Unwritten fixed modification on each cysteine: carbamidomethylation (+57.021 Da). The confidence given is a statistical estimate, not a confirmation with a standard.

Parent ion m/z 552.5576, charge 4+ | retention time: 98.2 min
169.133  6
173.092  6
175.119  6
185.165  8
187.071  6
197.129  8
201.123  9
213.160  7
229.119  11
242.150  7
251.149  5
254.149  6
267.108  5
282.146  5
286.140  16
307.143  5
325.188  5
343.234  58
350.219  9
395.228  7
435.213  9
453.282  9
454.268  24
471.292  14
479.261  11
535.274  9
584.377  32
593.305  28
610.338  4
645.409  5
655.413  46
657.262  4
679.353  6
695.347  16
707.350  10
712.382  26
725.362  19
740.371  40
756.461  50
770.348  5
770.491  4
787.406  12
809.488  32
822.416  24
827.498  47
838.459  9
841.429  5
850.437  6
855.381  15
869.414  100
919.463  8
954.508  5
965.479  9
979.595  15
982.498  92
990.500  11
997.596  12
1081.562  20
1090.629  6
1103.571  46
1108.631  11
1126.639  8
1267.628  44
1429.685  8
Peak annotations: 343.234 y3, 471.292 y4, 584.377 y5, 655.413 y6, 756.461 y7, 827.498 y8, 997.596 y10, 1126.639 y11, 213.160 b2, 350.219 b3, 479.261 b4, 593.305 b5, 740.371 b6, 869.414 b7, 435.213 b7++, 982.498 b8, 1081.562 b9, 1267.628 b11, 453.282 y4-H2O, 454.268 y4-NH3, 809.488 y8-H2O, 979.595 y10-H2O, 1108.631 y11-H2O, 965.479 b8-NH3, 185.165 a2, 712.382 a6, 954.508 a8, 169.133 int. PV-CO, 173.092 int. AT, 187.071 int. EG, 197.129 int. PV, 201.123 int. VE-CO, 229.119 int. VE, 242.150 int. IQ, 251.149 int. LH, 267.108 int. HE, 286.140 int. VEG, 325.188 int. QPV
Assignment: VLHENFEIVEGIATAIQPVK, 0.99
Modifications: none | Molecular formula: C101H163N25O30 | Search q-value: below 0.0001 | Measured neutral mass: 2206.201 Da | Stretches of unproven order: V1-L2, P18-K20

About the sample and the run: Recorded for this sample: organism: Cuerna striata; material: spermatostyles (pooled from several males); extract: SDS-PAGE gel slice, in-gel tryptic digest; fraction: gel slice 2. Proteins were digested with trypsin. For these measurements the instrument was Orbitrap Fusion Lumos.